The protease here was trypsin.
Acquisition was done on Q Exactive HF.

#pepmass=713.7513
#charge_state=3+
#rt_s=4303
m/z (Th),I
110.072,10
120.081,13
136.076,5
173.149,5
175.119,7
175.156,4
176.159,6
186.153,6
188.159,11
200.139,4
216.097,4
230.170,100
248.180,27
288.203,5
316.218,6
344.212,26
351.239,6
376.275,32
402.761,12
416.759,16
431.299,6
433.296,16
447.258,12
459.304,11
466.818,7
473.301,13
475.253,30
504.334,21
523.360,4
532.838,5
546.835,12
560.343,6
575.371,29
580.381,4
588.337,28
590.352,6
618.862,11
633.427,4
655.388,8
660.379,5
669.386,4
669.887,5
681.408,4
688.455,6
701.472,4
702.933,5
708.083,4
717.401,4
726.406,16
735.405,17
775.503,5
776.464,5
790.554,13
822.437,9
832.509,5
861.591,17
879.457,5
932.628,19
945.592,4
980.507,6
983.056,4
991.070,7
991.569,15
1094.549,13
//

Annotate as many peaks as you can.
| m/z | ion |
|---|---|
| 376.28 | y1+ |
| 433.30 | y2+ |
| 504.33 | y3+ |
| 575.37 | y4+ |
| 688.46 | y5+ |
| 701.47 | b2+ |
| 351.24 | b2++ |
| 832.51 | b3+ |
| 416.76 | b3++ |
| 945.59 | b4+ |
| 473.30 | b4++ |
| 546.84 | b5++ |
| 590.35 | b6++ |
| 618.86 | b7++ |
| 669.39 | b8++ |
| 726.41 | b9++ |
| 660.38 | b8-H2O++ |
| 717.40 | b9-H2O++ |
| 708.08 | parent-NH3+++ |
| 120.08 | imm F |
| 230.17 | cleaved tag |
| 669.89 | b8++ 13C |

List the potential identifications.
1. (tmt)-K(tmt)NMLFSGTNIAAGK(tmt) (0.99)